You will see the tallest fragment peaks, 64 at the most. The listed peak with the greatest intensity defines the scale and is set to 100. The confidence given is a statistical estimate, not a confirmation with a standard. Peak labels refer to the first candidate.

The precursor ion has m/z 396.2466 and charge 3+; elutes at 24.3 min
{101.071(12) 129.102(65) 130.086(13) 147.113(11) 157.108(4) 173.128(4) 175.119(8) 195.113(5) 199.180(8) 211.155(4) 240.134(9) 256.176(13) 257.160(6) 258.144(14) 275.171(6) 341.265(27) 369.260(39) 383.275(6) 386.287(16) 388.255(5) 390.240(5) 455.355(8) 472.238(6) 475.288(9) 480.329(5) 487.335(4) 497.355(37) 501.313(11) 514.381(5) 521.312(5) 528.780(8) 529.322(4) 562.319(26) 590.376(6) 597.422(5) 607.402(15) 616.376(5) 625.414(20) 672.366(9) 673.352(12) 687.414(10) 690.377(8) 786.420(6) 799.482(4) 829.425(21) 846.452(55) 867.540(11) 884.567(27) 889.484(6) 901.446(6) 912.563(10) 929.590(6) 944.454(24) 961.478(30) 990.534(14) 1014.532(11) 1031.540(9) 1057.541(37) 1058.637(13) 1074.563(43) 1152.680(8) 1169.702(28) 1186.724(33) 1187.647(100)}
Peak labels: 147.11 is y(1) +K; 275.17 is y(2) +Q; 388.26 is y(3) +L; 475.29 is y(4) +S; 562.32 is y(5) +S; 690.38 is y(6) +Q; 256.18 is b(2) +RV; 369.26 is b(3) +I; 497.36 is b(4) +K; 625.41 is b(5) +Q; 799.48 is b(7) +SS; 912.56 is b(8) +L; 129.10 is y(1)-H2O; 130.09 is y(1)-NH3; 257.16 is y(2)-H2O; 258.14 is y(2)-NH3; 672.37 is y(6)-H2O; 673.35 is y(6)-NH3; 480.33 is b(4)-NH3; 607.40 is b(5)-H2O; 341.27 is a(3); 597.42 is a(5); 884.57 is a(8); 390.24 is parent-H2O+++; 1186.72 is parent; 101.07 is immonium Q
Candidate sequences:
- RVIKQSSLQK, 99%
Precursor mass error: -1.2 ppm | Bond coverage: 8 of 9 | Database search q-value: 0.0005 | Protein: Nucleolar GTP-binding protein 2 (GNL2, Q13823) | Protein positions: 85-94 | Organism: Homo sapiens | Measured neutral mass: 1185.718 Da | Residues the ladder does not order: R1-V2

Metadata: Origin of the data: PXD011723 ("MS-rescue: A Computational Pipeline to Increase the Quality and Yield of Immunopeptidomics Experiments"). The biological material was derived from Homo sapiens. Recorded for this sample: strain: Jurkat; material: cells; health: T-cell acute lymphoblastic leukemia; treatment: lysis with Triton X-100; dose: 0.113% (w/v); detergent concentration: high relative to critical micelle concentration; extract: HLA class I immunoprecipitation (W6/32); fraction: pooled odd fractions. Protease treatment was omitted before the peptides were measured. What were the spectra measured on? Orbitrap Fusion Lumos.